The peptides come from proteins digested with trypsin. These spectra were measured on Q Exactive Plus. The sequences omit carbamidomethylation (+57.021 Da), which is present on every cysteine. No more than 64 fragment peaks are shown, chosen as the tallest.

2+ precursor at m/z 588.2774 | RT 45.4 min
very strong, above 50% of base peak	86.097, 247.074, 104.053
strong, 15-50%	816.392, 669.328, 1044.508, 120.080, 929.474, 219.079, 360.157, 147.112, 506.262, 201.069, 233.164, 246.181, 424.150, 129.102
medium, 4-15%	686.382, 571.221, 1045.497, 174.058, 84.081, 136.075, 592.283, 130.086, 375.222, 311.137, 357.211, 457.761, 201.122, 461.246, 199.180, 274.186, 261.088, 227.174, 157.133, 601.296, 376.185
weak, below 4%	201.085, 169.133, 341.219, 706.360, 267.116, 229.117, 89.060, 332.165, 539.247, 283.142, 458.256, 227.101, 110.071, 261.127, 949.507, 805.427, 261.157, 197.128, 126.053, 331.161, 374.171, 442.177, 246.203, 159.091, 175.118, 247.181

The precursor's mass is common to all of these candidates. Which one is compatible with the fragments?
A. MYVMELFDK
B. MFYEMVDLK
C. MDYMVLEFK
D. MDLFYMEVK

It is D, MDLFYMEVK.

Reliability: very strong
Annotation: 86.097 (immonium L/I), 247.074 (b2), 104.053 (immonium M), 816.392 (y6), 669.328 (y5), 1044.508 (y8), 120.080 (immonium F), 929.474 (y7), 219.079 (a2), 360.157 (b3), 147.112 (y1), 506.262 (y4), 233.164 (int(LF-CO)), 246.181 (y2), 424.150 (int(YME)), 129.102 (y1-H2O), 571.221 (int(FYME)), 84.081 (immonium K-NH3), 136.075 (immonium Y), 130.086 (y1-NH3), 375.222 (y3), 311.137 (int(FY)), 357.211 (y3-H2O), 201.122 (int(DL-CO)), 261.088 (int(ME)), 376.185 (int(DLF)), 229.117 (int(DL)), 332.165 (a3), 539.247 (int(DLFY)), 283.142 (int(FY-CO)), 261.157 (int(LF)), 442.177 (int(FYM))